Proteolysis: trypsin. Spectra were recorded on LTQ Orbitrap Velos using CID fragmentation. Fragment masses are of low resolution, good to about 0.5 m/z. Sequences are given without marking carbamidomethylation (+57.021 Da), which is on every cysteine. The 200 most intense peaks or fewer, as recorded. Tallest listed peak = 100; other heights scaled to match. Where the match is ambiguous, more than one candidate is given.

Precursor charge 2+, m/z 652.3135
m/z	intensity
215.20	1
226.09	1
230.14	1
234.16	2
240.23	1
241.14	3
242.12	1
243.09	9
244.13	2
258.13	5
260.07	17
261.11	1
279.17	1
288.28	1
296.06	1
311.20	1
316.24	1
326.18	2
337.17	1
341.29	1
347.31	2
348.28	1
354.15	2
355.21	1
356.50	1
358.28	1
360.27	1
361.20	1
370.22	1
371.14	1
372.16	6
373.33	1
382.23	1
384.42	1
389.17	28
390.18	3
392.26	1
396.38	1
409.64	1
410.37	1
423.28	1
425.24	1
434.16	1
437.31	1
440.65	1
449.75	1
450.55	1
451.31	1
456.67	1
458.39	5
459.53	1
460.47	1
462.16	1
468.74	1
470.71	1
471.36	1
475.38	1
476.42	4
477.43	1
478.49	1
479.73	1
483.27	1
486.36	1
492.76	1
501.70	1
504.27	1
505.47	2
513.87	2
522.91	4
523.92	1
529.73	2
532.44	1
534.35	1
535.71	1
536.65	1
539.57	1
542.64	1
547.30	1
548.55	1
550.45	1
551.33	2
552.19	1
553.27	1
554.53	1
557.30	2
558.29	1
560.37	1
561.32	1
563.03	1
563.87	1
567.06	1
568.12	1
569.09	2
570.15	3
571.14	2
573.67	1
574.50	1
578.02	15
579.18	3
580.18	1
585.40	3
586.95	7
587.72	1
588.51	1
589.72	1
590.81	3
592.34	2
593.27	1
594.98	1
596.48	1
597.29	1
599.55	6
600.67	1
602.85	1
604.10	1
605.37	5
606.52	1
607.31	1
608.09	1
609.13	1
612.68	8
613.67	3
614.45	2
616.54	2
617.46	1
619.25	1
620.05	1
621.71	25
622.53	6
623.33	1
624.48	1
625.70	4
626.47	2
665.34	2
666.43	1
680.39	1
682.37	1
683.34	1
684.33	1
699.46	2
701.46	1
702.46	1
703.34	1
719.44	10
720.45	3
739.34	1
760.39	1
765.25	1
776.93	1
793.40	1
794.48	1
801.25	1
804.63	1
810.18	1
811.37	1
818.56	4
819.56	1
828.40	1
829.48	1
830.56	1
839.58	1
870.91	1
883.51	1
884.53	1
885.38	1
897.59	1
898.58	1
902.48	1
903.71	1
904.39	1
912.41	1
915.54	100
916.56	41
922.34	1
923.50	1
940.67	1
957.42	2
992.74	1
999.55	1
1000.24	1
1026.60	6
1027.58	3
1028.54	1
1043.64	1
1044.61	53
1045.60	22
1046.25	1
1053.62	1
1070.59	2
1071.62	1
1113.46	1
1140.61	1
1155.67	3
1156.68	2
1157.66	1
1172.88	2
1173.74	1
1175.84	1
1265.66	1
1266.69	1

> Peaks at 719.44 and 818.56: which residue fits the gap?
It works out to 99.12, which fits valine (V) (residue mass 99.07).

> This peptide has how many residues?
It contains 11 residues.

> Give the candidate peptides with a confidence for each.
MQEPVNEELSK - 0.99

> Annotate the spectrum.
915.54 y(8) | 1044.61 y(9) | 916.56 y(8) isotope | 389.17 b(3) | 1045.60 y(9) isotope | 260.07 b(2) | 578.02 y(10)-H2O²⁺ | 719.44 y(6) | 243.09 b(2)-NH3 | 586.95 y(10)²⁺ | 1026.60 y(9)-H2O | 372.16 b(3)-NH3 | 605.37 y(5) | 476.42 y(4) | 522.91 y(9)²⁺ | 818.56 y(7) | 1155.67 y(10)-NH3 | 390.18 b(3) isotope | 585.40 b(5) | 720.45 y(6) isotope | 1156.68 y(10)-NH3 isotope | 347.31 y(3) | 606.52 y(5) isotope | 819.56 y(7) isotope | 373.33 b(3)-NH3 isotope | 477.43 y(4) isotope

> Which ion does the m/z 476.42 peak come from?
It is y(4) at m/z 476.42: the last 4 residues (ELSK), charge 1+.